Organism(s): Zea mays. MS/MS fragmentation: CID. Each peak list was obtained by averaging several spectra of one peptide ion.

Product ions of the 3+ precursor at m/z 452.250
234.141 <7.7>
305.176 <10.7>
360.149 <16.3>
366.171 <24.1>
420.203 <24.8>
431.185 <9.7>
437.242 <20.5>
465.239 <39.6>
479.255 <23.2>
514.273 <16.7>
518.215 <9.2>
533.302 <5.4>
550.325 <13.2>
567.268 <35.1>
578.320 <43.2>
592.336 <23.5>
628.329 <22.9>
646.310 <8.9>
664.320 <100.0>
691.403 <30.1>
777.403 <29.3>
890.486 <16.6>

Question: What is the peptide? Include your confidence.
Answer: VDLHLLPFDASK (99%)

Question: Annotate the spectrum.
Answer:
- 234.141: y2+
- 305.176: y3+
- 420.203: y4+
- 567.268: y5+
- 664.320: y6+
- 777.403: y7+
- 890.486: y8+
- 514.273: y9++
- 628.329: y11++
- 465.239: b4+
- 578.320: b5+
- 691.403: b6+
- 646.310: y6-H2O+
- 437.242: a4+
- 550.325: a5+
- 360.149: PFD internal
- 366.171: DLH internal
- 431.185: PFDA internal
- 479.255: DLHL internal
- 518.215: PFDAS internal

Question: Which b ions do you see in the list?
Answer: b4, b5 and b6.

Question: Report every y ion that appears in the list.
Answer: y2, y3, y4, y5, y6, y7, y8, y9 and y11.

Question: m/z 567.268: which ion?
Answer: The ion observed at m/z 567.268 is y5+. It represents the last 5 residues (FDASK), charge 1+.